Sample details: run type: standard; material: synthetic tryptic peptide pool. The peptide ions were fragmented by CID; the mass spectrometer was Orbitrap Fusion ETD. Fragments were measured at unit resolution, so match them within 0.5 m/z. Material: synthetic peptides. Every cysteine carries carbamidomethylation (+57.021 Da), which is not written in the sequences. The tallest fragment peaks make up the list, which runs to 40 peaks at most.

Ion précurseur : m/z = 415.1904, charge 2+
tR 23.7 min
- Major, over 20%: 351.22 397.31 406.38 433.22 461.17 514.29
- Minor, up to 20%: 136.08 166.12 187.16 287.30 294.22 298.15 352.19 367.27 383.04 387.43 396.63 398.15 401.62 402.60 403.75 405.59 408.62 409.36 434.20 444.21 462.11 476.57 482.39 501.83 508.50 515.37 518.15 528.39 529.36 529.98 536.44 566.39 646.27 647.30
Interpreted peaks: 166.12 y1 +F | 294.22 y2 +K | 351.22 y3 +G | 514.29 y4 +Y | 187.16 b2 +EG | 298.15 b3-18 | 461.17 b4-18 | 518.15 b5-18 | 646.27 b6-18 | 406.38 prec-18^2 | 136.08 imm(Y) | 352.19 y3+i | 462.11 b4-18+i
Assignment: EGEYGKF [99%]
Mods: none
Chemical formula: C38H52N8O13
Mass error: +1.0 ppm
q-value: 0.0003
Residues the ladder does not order: E1-G2